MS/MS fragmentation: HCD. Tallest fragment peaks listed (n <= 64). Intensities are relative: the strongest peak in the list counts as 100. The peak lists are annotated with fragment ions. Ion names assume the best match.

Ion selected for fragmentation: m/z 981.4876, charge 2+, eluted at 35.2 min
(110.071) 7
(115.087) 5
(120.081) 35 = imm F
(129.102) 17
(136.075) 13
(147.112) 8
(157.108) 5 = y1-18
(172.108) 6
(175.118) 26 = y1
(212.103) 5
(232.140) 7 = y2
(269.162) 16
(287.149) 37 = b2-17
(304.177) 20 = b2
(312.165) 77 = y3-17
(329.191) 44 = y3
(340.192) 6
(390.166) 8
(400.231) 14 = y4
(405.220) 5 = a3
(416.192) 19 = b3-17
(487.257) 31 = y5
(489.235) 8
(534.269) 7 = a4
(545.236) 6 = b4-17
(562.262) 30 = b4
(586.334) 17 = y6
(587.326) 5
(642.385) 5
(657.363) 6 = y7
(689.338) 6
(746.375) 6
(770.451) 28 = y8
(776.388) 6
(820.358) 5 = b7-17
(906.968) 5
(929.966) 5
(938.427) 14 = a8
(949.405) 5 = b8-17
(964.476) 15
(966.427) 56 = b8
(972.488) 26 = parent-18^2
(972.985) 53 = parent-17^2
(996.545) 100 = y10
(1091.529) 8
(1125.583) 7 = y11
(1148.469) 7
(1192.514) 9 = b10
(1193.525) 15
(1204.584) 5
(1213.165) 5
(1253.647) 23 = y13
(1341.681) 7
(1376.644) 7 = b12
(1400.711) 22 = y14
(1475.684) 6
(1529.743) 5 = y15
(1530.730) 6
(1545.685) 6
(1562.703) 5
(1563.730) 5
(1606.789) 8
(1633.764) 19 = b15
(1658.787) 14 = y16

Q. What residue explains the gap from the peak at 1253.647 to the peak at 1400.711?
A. The residue matching the gap of 147.064 is phenylalanine (F), residue mass 147.068.

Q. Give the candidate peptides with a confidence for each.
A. FREEFGAEPELAVSAPGR (99%)